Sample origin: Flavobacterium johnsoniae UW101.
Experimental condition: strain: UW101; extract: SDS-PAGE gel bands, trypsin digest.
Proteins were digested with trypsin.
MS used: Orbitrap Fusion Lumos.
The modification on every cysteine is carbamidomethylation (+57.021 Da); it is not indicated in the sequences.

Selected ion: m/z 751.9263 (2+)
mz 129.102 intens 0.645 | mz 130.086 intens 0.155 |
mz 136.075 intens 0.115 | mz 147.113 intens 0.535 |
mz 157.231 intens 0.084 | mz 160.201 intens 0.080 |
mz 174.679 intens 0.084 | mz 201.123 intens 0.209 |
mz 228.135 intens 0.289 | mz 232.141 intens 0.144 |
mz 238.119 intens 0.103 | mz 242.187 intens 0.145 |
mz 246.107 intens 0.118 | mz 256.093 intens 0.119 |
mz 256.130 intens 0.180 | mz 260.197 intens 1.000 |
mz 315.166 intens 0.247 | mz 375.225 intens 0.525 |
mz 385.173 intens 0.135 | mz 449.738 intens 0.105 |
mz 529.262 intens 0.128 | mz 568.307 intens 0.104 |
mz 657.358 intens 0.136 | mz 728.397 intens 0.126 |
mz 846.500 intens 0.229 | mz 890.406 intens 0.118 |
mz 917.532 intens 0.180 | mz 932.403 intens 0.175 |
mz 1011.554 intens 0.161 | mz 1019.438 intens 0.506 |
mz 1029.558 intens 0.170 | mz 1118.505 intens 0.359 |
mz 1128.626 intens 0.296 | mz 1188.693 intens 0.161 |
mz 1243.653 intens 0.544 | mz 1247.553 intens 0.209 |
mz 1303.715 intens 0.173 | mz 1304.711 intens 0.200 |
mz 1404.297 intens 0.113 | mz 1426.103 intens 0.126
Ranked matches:
1) KADGTLAASTLVN[+0.9840]IK	firm, 99%
Calculated monoisotopic mass: 1501.8352 Da
Precursor mass error: +1.9 ppm
Matched intensity: 63%
From protein: Uncharacterized protein (Fjoh_3420, A5FEC9)
Organism: Flavobacterium johnsoniae
Peak labels:
- y(1)-H2O, 129.102
- y(1)-NH3, 130.086
- y(1), 147.113
- y(2)-H2O, 242.187
- y(2), 260.197
- b(3), 315.166
- y(3), 375.225
- b(10)-H2O²⁺, 449.738
- b(6)-H2O, 568.307
- b(7), 657.358
- b(8), 728.397
- y(8), 846.500
- y(9), 917.532
- b(11)-H2O, 1011.554
- b(11), 1029.558
- b(12), 1128.626
- y(12), 1188.693
- b(13), 1243.653
- y(13), 1303.715
- y(13) isotope, 1304.711